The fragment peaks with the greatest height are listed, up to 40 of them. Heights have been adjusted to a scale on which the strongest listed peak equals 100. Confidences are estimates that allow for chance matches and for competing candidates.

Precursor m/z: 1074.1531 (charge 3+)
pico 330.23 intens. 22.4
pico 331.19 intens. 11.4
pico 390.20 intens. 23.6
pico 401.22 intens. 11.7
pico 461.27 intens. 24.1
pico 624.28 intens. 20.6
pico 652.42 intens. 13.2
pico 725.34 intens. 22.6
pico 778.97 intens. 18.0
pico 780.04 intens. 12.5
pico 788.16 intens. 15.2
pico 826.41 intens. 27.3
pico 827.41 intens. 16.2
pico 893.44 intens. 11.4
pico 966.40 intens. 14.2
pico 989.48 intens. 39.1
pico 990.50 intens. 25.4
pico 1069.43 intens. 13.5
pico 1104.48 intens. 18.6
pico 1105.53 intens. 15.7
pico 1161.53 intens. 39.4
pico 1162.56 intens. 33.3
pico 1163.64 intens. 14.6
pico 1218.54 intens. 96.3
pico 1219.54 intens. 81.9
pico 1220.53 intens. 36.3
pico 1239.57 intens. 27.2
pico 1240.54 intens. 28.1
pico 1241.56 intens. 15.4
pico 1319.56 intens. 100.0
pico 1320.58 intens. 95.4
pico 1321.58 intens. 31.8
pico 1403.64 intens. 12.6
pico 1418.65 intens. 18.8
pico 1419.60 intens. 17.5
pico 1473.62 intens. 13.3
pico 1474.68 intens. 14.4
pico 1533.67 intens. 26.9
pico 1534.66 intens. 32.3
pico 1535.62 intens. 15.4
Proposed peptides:
* AVCTNYKGEASDYATLDVTGGDYTTYASQR 0.99
Modified residues: none
Elemental formula: C137H206N36O52S
Matched intensity: 75%
Cleavages seen: 17 of 29
Protein match: Titin (TTN, Q8WZ42)
Protein's organism: Homo sapiens
Residues whose order the peaks leave open: A1-Y6, K7-E9, A10-D12, Y13-A14, S28-R30
Fragment annotation:
y3	390.20
y4	461.27
y5	624.28
b6	652.42
y6	725.34
b15-H2O++	778.97
b15++	788.16
y7	826.41
y7 13C	827.41
b9	966.40
y8	989.48
y8 13C	990.50
y9	1104.48
y9 13C	1105.53
y10	1161.53
y10 13C	1162.56
y11	1218.54
y11 13C	1219.54
b12	1239.57
y12	1319.56
y12 13C	1320.58
y13	1418.65
y13 13C	1419.60
b14	1473.62
y14	1533.67

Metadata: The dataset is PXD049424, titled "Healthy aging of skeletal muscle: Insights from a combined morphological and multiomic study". The analysed material came from Homo sapiens. Experimental condition: material: skeletal muscle biopsy; clinical group: healthy (no neuromuscular disorder); extract: whole tissue protein lysate, tryptic digest. Protease: trypsin. Fragment spectra were generated by HCD and measured on Orbitrap Fusion Lumos. Fragment masses are of low resolution, good to about 0.5 m/z.